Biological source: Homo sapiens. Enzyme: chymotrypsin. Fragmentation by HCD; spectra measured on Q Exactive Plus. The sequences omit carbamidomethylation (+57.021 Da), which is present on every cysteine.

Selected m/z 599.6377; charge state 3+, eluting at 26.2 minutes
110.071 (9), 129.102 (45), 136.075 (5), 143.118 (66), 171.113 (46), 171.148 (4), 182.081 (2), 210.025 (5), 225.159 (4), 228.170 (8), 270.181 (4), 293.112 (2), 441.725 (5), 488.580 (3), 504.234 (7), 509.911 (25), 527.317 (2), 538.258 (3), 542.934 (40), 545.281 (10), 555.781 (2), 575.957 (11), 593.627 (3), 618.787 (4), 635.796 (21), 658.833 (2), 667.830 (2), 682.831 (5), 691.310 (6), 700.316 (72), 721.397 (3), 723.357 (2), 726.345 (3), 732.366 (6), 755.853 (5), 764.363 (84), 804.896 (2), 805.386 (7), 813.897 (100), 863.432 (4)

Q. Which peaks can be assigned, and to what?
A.
mz,ion
182.081,y1+ +Y
538.258,y4+ +ARE
726.345,y6+ +ST
441.725,y7++ +R
555.781,y9++ +VE
635.796,y10++ +C
700.316,y11++ +E
764.363,y12++ +K
509.911,y12+++
813.897,y13++ +V
542.934,y13+++
863.432,y14++ +V
575.957,y14+++
171.113,b2+ +AV
270.181,b3+ +V
527.317,b5+ +KE
293.112,y2-H2O+
691.310,y11-H2O++
755.853,y12-NH3++
804.896,y13-H2O++
805.386,y13-NH3++
143.118,a2+
593.627,precursor-H2O+++
228.170,internal VK
136.075,imm. Y

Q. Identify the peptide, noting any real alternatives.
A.
  AVVKECVERSTAREY (confidence 0.99)